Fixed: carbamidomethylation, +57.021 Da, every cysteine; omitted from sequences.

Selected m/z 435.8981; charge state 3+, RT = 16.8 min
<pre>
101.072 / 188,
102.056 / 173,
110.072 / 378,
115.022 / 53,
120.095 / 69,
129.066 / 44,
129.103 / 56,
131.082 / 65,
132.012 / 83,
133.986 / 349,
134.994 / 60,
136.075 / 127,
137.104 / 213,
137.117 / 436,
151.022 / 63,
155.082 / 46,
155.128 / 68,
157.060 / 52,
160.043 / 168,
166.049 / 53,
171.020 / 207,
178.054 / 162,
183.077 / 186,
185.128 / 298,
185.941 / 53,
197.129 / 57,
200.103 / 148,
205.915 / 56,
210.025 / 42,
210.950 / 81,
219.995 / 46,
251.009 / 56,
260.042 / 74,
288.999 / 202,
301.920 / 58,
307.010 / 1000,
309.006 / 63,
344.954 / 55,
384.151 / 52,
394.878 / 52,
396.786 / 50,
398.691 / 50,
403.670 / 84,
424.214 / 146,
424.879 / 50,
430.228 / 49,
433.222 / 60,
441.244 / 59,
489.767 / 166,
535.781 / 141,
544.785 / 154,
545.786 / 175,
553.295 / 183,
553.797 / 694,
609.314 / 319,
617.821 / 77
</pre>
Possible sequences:
* AQQLR[Label:13C(6)15N(4)]EEQQR[Label:13C(6)15N(4)]	99%
Modifications: a heavy SILAC label on R5 and a heavy SILAC label on R10 | Monoisotopic mass: 1304.6700 Da | Share of listed intensity explained: 33% | Cleavages seen: 6 of 9 | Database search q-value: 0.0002 | Precursor neutral mass: 1304.672 Da | Order not shown by the fragments: R5-E7
Peak assignments: {"immonium Q": 101.072, "immonium E": 102.056, "b2-NH3": 183.077, "y1": 185.128, "b2": 200.103, "b4-NH3": 424.214, "precursor-NH3+++": 430.228, "b7++": 433.222, "b4": 441.244, "y7++": 489.767, "y8-H2O++": 544.785, "y8++": 553.797, "y9-NH3++": 609.314, "y9++": 617.821}

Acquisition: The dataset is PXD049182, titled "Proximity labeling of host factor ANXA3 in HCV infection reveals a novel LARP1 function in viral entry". The sample: organism: Homo sapiens; hepatitis C virus; strain: Huh7.5; material: cell lysate streptavidin pull-down; extract: biotinylated proteins, streptavidin enrichment, in-gel trypsin digest. The digest was prepared with trypsin. The measurements used Q Exactive as the mass spectrometer and HCD for fragmentation.